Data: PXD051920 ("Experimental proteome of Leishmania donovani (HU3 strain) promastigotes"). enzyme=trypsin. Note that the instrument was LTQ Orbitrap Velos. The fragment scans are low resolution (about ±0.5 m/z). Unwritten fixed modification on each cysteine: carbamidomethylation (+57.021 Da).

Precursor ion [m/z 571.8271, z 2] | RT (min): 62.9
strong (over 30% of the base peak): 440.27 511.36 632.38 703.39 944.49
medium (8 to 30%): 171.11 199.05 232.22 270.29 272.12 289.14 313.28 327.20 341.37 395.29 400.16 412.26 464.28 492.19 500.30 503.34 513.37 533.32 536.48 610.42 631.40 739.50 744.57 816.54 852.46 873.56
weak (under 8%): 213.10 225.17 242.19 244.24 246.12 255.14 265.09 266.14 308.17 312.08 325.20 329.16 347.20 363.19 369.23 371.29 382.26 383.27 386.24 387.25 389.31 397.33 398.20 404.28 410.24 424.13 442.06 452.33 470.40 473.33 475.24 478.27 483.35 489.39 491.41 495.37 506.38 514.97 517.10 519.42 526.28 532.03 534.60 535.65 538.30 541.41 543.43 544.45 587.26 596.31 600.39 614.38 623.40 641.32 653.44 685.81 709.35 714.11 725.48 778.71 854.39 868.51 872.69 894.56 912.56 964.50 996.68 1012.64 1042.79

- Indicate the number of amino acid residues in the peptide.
  11 residues in total.

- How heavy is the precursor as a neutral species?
  Subtract 1.00728 from the m/z and multiply the result by 2: 1141.640 Da.

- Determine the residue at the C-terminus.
  K, lysine.

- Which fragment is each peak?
  a2+	171.11
b2+	199.05
a3+	242.19
b3+	270.29
b4+	327.20
y3-H2O+	386.24
y3-NH3+	387.25
y3+	404.28
b5+	440.27
b6+	511.36
y10-H2O++	513.37
y4+	533.32
b7+	610.42
y5-H2O+	614.38
y5+	632.38
y6+	703.39
b8+	739.50
y7+	816.54
b9+	868.51
y8+	873.56
y9+	944.49
b10+	996.68

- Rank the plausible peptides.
  #1 VVAGIAVEEQK [99%]

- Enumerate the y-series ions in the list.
  y3, y4, y5, y6, y7, y8 and y9.